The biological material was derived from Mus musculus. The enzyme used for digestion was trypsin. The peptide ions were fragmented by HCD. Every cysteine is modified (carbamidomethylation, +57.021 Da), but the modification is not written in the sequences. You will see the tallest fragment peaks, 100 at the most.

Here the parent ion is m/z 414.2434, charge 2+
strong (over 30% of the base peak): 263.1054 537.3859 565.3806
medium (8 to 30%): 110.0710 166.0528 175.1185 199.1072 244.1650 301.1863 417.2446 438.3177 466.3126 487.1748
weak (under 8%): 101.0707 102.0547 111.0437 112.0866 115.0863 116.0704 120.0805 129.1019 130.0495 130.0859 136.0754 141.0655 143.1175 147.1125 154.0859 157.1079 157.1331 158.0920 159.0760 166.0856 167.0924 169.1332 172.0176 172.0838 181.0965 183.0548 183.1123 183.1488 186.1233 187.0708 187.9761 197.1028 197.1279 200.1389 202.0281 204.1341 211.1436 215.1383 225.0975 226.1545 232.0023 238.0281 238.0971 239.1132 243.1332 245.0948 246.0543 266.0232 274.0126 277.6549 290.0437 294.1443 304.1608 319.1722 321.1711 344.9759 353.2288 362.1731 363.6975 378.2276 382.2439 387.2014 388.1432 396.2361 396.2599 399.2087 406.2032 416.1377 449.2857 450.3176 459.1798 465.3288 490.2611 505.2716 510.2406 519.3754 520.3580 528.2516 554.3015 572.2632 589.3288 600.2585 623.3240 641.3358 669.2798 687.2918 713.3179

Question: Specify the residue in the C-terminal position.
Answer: Methionine (M)

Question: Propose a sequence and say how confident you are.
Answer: RPVIVPM(ox)
Reliability: good
Not ruled out: none

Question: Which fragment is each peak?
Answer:
- y1-CH4SO, 102.0547
- immonium R-NH3, 112.0866
- y1, 166.0528
- y2-CH4SO, 199.1072
- y2-H2O, 245.0948
- y2, 263.1054
- b3, 353.2288
- y3, 362.1731
- prec-CH4SO++, 382.2439
- a4, 438.3177
- b4-NH3, 449.2857
- b4, 466.3126
- a5, 537.3859
- b5, 565.3806

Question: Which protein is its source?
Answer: Serine protease inhibitor A3N (Serpina3n, Q91WP6), residues 235 to 241.

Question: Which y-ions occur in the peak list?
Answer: y1, y2 and y3.

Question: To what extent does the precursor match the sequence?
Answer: Calculated m/z: 414.2440; error: -1.5 ppm.